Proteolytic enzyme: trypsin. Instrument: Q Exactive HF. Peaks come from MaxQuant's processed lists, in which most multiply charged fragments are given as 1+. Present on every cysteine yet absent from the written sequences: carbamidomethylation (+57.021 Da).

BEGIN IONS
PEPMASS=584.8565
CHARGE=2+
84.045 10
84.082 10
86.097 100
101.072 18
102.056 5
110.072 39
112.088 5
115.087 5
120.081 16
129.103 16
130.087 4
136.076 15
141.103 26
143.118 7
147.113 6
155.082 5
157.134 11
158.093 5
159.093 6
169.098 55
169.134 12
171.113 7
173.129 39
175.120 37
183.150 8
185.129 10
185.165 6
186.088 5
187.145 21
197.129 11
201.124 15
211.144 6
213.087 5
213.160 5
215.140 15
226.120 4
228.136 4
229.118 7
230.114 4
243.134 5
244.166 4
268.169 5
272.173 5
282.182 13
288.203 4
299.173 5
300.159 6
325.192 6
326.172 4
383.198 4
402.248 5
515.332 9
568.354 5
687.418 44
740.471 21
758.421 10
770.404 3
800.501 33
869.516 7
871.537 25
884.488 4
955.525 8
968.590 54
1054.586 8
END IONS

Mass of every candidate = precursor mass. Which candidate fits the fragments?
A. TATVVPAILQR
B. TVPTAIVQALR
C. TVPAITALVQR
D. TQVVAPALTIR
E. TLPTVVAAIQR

C = TVPAITALVQR. The matched b and y ions number 1 for A, 5 for B, 8 for C, 3 for D and 2 for E.

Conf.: very high
Ion assignments: 84.045 is Imm-Q-NH3, 86.097 is Imm-L/I, 101.072 is Imm-Q, 112.088 is Imm-R-NH3, 141.103 is internal PA-CO, 157.134 is internal AI-CO, 158.093 is y1-NH3, 169.098 is internal PA, 169.134 is internal VP-CO, 173.129 is a2, 175.120 is y1, 185.129 is internal AI, 185.165 is internal LV-CO, 187.145 is internal IT-CO, 197.129 is internal VP, 201.124 is b2, 213.160 is internal LV, 215.140 is internal IT, 228.136 is internal VQ, 268.169 is internal VPA, 282.182 is internal PAI, 402.248 is y3, 515.332 is y4, 687.418 is y6, 800.501 is y7, 871.537 is y8, 968.590 is y9